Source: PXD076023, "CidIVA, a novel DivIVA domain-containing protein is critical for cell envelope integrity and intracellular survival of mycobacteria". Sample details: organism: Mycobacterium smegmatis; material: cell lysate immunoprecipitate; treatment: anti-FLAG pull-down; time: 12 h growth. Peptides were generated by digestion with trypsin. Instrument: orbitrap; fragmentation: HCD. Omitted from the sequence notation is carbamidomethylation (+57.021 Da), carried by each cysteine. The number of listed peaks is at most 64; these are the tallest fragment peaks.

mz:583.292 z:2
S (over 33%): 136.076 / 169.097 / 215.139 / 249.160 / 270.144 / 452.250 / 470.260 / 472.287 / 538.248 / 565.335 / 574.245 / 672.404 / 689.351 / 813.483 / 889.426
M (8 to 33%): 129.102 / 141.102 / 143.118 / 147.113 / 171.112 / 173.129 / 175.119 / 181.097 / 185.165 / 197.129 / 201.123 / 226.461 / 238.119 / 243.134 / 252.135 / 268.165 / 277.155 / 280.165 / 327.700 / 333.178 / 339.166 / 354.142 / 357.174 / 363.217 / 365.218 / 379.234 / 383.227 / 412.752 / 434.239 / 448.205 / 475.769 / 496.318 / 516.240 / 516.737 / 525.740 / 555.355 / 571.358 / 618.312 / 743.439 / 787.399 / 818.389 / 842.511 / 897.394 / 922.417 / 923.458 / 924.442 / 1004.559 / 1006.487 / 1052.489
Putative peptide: LYAEAGLDGEK [confident]
Elemental formula: C51H80N12O19 | Intensity explained: 27% | Bond coverage: 8 of 10 | Neutral mass: 1164.569 Da | Order not fixed by the main ion series: G6-L7, G9-E10
Explained peaks: 129.10 = y1-H2O | 136.08 = imm. Y | 147.11 = y1 | 249.16 = a2 | 277.16 = b2 | 333.18 = y3 | 357.17 = internal AGLD | 448.21 = y4 | 618.31 = y6 | 689.35 = y7 | 818.39 = y8 | 889.43 = y9 | 1052.49 = y10